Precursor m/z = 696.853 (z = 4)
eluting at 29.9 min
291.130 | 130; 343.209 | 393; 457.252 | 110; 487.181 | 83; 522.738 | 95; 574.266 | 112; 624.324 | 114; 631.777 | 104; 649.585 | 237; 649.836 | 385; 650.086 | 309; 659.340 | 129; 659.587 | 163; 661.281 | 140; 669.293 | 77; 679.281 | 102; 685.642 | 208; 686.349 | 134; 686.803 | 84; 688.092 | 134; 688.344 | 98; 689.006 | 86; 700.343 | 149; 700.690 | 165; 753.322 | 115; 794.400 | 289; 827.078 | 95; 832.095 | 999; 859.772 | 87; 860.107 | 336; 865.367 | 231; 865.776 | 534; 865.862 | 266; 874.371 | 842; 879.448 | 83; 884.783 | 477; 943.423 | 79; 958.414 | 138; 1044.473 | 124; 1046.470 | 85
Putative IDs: unidentified

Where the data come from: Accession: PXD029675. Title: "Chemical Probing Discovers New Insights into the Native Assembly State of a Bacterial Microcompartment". The material is from Salmonella enterica subsp. enterica serovar Typhimurium str. LT2. Chemical probes were used to study the native assembly state of a bacterial microcompartment from Salmonella typhimurium LT2. Purified microcompartments were cross-linked with DSSO and analysed by cross-linking mass spectrometry to map protein-protein interactions among shell and cargo proteins. The runs are search results of one cross-linked sample acquired with different fragmentation strategies. Recorded for this sample: strain: LT2; treatment: DSSO cross-linker. Proteolysis: trypsin. MS/MS on Orbitrap Fusion Lumos, fragmentation by CID.